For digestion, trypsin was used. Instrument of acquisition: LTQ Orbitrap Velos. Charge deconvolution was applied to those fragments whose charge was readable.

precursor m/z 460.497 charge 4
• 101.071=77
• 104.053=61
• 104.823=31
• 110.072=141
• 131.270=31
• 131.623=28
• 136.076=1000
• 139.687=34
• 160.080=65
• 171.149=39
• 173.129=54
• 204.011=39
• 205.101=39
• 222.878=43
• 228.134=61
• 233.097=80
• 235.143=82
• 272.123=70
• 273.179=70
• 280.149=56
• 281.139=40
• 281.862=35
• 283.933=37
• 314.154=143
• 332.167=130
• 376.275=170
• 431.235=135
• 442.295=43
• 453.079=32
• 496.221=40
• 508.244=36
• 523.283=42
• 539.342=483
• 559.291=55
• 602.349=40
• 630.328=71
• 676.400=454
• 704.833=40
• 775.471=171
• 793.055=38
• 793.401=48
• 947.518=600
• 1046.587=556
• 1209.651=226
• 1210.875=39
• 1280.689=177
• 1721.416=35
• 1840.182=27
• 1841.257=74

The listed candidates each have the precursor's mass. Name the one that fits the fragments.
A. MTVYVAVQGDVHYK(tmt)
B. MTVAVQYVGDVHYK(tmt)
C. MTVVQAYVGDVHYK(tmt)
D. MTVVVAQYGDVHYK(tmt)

The peptide is MTVVQAYVGDVHYK(tmt) (C). Count the b and y ions that match: 7 for A, 11 for B, 14 for C and 8 for D.

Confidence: 99%
Fragment assignments: 101.071 -> immonium Q, 104.053 -> immonium M, 110.072 -> immonium H, 136.076 -> immonium Y, 205.101 -> a2, 228.134 -> internal VQ, 233.097 -> b2, 272.123 -> internal VGD, 314.154 -> b3-18, 332.167 -> b3, 376.275 -> y1, 431.235 -> b4, 539.342 -> y2, 559.291 -> b5, 630.328 -> b6, 676.400 -> y3, 775.471 -> y4, 793.401 -> b7, 947.518 -> y6, 1046.587 -> y7, 1209.651 -> y8, 1280.689 -> y9